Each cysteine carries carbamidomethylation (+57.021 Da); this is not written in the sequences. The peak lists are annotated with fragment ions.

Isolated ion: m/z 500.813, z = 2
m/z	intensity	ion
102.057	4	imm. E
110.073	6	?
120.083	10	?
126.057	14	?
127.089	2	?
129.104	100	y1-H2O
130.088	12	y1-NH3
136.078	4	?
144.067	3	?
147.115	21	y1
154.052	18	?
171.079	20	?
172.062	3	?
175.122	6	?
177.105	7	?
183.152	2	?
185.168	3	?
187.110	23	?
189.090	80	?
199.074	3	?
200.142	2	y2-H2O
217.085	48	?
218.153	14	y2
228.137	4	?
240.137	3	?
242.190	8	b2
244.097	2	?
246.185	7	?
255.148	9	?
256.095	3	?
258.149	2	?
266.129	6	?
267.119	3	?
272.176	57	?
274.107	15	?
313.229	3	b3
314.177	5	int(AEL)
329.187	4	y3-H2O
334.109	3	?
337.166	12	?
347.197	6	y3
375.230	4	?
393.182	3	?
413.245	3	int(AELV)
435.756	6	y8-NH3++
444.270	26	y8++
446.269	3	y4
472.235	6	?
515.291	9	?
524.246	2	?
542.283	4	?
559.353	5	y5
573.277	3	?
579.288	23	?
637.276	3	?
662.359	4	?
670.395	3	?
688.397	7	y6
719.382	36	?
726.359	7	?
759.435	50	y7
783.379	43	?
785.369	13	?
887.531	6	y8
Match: IKAELVEAK - 0.99
PTMs: none
Explained intensity: 34%
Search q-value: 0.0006
Precursor neutral mass: 999.611 Da
Residues whose order the peaks leave open: none

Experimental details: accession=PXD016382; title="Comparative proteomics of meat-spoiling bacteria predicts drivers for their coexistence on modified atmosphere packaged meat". enzyme=trypsin. The measurements used Q Exactive HF-X as the mass spectrometer and HCD for fragmentation.